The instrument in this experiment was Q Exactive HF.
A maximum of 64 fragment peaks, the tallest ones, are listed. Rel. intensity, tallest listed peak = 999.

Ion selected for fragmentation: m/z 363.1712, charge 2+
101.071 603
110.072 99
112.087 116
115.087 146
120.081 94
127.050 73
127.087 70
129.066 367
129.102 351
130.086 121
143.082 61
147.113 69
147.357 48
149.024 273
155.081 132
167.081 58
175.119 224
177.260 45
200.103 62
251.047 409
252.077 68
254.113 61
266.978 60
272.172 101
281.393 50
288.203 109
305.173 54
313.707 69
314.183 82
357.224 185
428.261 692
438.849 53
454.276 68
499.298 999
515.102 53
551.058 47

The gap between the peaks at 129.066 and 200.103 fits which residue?
Peak-to-peak difference 71.037; matches alanine (A), residue mass 71.037.

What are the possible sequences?
GAAAS[+79.9663]LR, confident, 99%

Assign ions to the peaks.
m/z 101.071: a2
m/z 112.087: imm. R-NH3
m/z 115.087: int(AA-CO)
m/z 129.066: b2
m/z 143.082: int(AA)
m/z 175.119: y1
m/z 200.103: b3
m/z 288.203: y2
m/z 314.183: prec-H3PO4^2+
m/z 357.224: y3-H3PO4
m/z 428.261: y4-H3PO4
m/z 499.298: y5-H3PO4

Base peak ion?
Ion y5-H3PO4 is the peak at m/z 499.298: the last 5 residues (AASLR), charge 1+ after loss of phosphoric acid.

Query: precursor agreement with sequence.
The theoretical value, m/z 363.1707, yields a relative error of +1.3 ppm.

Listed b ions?
b2 and b3.

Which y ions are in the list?
y1 and y2.